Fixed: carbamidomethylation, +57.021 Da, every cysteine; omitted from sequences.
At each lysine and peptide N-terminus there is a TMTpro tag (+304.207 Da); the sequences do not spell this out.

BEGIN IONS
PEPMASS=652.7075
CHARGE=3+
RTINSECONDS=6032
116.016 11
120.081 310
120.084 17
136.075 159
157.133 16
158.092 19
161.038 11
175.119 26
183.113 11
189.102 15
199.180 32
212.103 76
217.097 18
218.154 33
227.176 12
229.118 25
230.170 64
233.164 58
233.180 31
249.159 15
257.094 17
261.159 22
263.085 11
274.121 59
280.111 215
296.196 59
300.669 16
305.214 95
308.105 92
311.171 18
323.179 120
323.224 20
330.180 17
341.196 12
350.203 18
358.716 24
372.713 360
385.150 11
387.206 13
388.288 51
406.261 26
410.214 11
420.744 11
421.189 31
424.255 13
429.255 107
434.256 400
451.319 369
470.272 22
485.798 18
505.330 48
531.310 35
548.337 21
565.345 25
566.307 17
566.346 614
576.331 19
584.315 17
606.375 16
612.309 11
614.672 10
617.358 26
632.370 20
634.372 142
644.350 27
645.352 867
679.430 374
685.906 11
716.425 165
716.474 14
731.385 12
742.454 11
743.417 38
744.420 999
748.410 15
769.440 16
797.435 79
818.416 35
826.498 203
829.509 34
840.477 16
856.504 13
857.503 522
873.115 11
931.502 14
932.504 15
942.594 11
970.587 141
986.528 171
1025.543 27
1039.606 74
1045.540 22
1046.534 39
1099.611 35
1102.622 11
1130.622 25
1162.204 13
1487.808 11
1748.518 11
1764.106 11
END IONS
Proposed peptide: EPNVLICFIDK
Reliability: secure
Modified residues: only the fixed ones | Mass error: -2.1 ppm | Matched intensity: 74% | Cleavages seen: 10 of 10 | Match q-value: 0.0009 | Protein match: HLA class II histocompatibility antigen, DR alpha chain (HLA-DRA, P01903) | Residues: 126-136 | Species: Homo sapiens | Precursor neutral mass: 1955.101 Da | Residues whose order the peaks leave open: none
Marked peaks: 120.081 = immonium F; 199.180 = LI-CO internal; 212.103 = PN internal; 227.176 = LI internal; 229.118 = ID internal; 233.164 = FI-CO internal; 261.159 = FI internal; 274.121 = IC internal; 280.111 = CF-CO internal; 305.214 = cleaved tag; 308.105 = CF internal; 311.171 = PNV internal; 387.206 = LIC internal; 406.261 = a1; 421.189 = ICF internal; 424.255 = PNVL internal; 434.256 = b1; 451.319 = y1; 531.310 = b2; 548.337 = y2-H2O; 566.346 = y2; 617.358 = a3; 645.352 = b3; 679.430 = y3; 716.425 = a4; 744.420 = b4; 826.498 = y4; 829.509 = a5; 840.477 = b5-NH3; 857.503 = b5; 942.594 = a6; 970.587 = b6; 986.528 = y5; 1099.611 = y6; 1102.622 = a7; 1130.622 = b7

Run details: The sample material stems from Homo sapiens. Protein cleavage by trypsin. Precursors were fragmented using HCD; instrument: Orbitrap Exploris 480.